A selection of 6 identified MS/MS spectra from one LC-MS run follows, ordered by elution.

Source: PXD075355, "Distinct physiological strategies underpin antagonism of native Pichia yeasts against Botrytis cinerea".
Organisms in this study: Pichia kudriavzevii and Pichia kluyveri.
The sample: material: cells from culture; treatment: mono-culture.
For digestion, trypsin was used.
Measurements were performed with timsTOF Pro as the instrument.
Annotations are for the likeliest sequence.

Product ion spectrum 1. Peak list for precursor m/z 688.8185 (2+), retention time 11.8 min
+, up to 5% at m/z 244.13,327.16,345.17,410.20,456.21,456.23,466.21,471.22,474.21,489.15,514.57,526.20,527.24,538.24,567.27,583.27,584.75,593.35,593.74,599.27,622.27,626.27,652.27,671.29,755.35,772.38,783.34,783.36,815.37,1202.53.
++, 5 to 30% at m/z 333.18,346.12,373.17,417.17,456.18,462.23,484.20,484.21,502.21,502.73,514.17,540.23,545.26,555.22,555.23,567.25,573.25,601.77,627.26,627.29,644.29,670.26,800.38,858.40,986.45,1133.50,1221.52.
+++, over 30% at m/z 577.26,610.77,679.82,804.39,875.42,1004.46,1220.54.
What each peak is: y3 +TGR (333.18) | y4 +E (462.23) | y5 +D (577.26) | y7 +NL (804.39) | y8 +A (875.42) | y9 +E (1004.46) | y9 2+ (502.73) | y10 +E (1133.50) | y10 2+ (567.25) | y11 +S (1220.54) | y11 2+ (610.77) | b3 +GVS (244.13) | b4 +E (373.17) | b5 +E (502.21) | b6 +A (573.25) | b8 +NL (800.38) | b12 (1202.53) | y8-NH3 (858.40) | y9-H2O (986.45) | y11-H2O 2+ (601.77) | b5-H2O (484.21) | b6-H2O (555.23) | b7-NH3 (670.26) | b8-NH3 (783.36) | a6 (545.26) | p-H2O 2+ (679.82)
Candidate: GVSEEANLDETGR
Est. probability: 99%
Next best: n/a
Modified residues: none
Molecular formula: C54H89N17O25

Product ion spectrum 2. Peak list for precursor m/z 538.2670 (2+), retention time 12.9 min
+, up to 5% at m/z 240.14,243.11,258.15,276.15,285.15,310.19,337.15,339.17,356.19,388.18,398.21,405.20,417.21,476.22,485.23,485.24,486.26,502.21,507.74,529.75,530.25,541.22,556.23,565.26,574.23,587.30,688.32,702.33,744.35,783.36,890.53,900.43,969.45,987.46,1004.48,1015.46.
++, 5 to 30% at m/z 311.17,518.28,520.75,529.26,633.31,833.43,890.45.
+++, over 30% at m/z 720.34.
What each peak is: y2 +EK (276.15) | y3 +E (405.20) | y4 +L (518.28) | y5 +D (633.31) | y6 +S (720.34) | y7 +I (833.43) | y8 +G (890.45) | y9 +N (1004.48) | b3 +ANG (243.11) | b4 +I (356.19) | y2-H2O (258.15) | y6-H2O (702.33) | y9-NH3 (987.46) | b4-NH3 (339.17) | b6-NH3 (541.22) | b8-NH3 (783.36) | p-H2O 2+ (529.26) | p-NH3 2+ (529.75) | int(NGI) (285.15)
Candidate: ANGISDLEEK
Est. probability: 99%
Next best: n/a
Modified residues: none
Molecular formula: C44H74N12O19

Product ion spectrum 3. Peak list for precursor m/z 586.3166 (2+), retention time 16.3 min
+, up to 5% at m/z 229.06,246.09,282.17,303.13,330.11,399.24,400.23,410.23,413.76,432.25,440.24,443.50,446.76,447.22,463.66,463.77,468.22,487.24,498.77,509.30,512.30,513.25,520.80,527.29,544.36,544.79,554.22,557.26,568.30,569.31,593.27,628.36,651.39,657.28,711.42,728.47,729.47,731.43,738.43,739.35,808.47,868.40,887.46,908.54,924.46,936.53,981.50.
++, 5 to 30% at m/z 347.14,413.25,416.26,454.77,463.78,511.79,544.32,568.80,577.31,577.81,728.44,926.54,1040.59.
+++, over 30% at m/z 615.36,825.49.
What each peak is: y3 +QIR (416.26) | y4 +Q (544.32) | y5 +A (615.36) | y6 +L (728.44) | y7 +P (825.49) | y7 2+ (413.25) | y8 +T (926.54) | y9 +N (1040.59) | b2 +MN (246.09) | b3 +T (347.14) | y3-NH3 (399.24) | y4-NH3 (527.29) | y7-NH3 (808.47) | y8-H2O 2+ (454.77) | y9-H2O 2+ (511.79) | b2-NH3 (229.06) | b3-NH3 (330.11) | b7-NH3 (739.35) | p-H2O 2+ (577.31) | p-H2O 2+ isotope (577.81)
Candidate: MNTPLAQQIR
Est. probability: 99%
Next best: n/a
Modified residues: none
Molecular formula: C49H86N16O15S

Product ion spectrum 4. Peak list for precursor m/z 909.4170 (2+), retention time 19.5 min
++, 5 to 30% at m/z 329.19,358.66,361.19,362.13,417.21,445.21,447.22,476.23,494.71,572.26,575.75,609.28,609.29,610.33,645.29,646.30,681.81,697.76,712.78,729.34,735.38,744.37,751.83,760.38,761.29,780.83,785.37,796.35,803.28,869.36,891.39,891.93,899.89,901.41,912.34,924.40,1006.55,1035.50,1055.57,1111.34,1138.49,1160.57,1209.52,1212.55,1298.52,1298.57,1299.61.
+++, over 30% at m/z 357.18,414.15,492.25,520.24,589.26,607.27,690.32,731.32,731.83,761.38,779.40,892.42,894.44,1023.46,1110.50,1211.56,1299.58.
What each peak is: y3 +EGR (361.19) | y5 +TF (609.29) | y7 +GL (779.40) | y8 +D (894.44) | y9 +E (1023.46) | y10 +S (1110.50) | y11 +T (1211.56) | y12 +S (1298.57) | y13 2+ +Y (731.32) | b4 (357.18) | b5 +Y (520.24) | b6 +S (607.27) | b9 +TSE (924.40) | b12 +DGL (1209.52) | b6-H2O (589.26) | b7-H2O (690.32) | y13 2+ isotope (731.83)
Candidate: AGDIYSTSEDGLTFEGR
Est. probability: 99%
Next best: n/a
Modified residues: none
Molecular formula: C77H116N20O31

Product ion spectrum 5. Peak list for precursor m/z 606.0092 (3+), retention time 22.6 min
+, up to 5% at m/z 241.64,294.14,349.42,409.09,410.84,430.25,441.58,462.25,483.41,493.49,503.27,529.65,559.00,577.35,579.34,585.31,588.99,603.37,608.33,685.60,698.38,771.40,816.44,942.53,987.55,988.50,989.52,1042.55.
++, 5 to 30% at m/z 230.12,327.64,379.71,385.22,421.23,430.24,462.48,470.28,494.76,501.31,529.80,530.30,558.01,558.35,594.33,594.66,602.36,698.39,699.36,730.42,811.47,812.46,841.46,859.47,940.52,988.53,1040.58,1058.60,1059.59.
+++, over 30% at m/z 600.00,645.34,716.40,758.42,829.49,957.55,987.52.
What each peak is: y4 (501.31) | y5 +T (602.36) | y6 +N (716.40) | y7 +L (829.49) | y8 +Q (957.55) | y9 +T (1058.60) | y9 2+ (529.80) | b3 +RDI (385.22) | b4 2+ +P (241.64) | b5 +Y (645.34) | b6 +L (758.42) | b6 2+ (379.71) | b7 +T (859.47) | b7 2+ (430.24) | b8 +Q (987.52) | y6-H2O (698.39) | y7-H2O (811.47) | y7-NH3 (812.46) | y8-NH3 (940.52) | y8-H2O 2+ (470.28) | y9-H2O (1040.58) | y10-H2O 2+ (577.35) | b7-H2O (841.46) | b7-H2O 2+ (421.23) | a6 (730.42) | p-H2O 3+ (600.00) | int(TQ) (230.12) | y9 2+ isotope (530.30)
Candidate: RDIPYLTQLNTNVLR
Est. probability: 99%
Next best: n/a
Modified residues: none
Molecular formula: C80H134N24O24

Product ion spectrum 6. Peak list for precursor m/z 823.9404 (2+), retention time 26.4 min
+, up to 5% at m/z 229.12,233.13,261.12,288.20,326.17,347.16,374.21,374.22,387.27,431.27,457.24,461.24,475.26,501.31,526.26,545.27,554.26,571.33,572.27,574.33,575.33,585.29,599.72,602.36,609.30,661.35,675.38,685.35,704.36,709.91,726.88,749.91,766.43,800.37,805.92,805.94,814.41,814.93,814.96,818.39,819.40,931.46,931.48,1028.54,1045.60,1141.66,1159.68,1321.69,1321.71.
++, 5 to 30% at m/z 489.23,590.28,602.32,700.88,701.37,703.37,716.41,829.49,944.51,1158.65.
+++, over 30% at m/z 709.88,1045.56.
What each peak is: y2 +LR (288.20) | y3 +V (387.27) | y4 +N (501.31) | y5 +T (602.36) | y6 +N (716.41) | y7 +L (829.49) | y8 +D (944.51) | y9 +T (1045.56) | y10 +L (1158.65) | y11 +Y (1321.71) | y11 2+ (661.35) | y12 2+ +P (709.88) | y13 2+ +L (766.43) | b2 +DL (229.12) | b3 +P (326.17) | b4 +Y (489.23) | b5 +L (602.32) | b6 +T (703.37) | b7 +D (818.39) | b8 +L (931.48) | y9-NH3 (1028.54) | y12-H2O 2+ (700.88) | y12-NH3 2+ (701.37) | b6-H2O (685.35) | b7-H2O (800.37) | a4 (461.24) | p-H2O 2+ (814.93) | int(PY) (261.12) | int(LPY) (374.21) | int(PYLT) (475.26) | int(PYLTD) (590.28)
Candidate: DLPYLTDLNTNVLR
Est. probability: 99%
Next best: n/a
Modified residues: none
Molecular formula: C73H119N19O24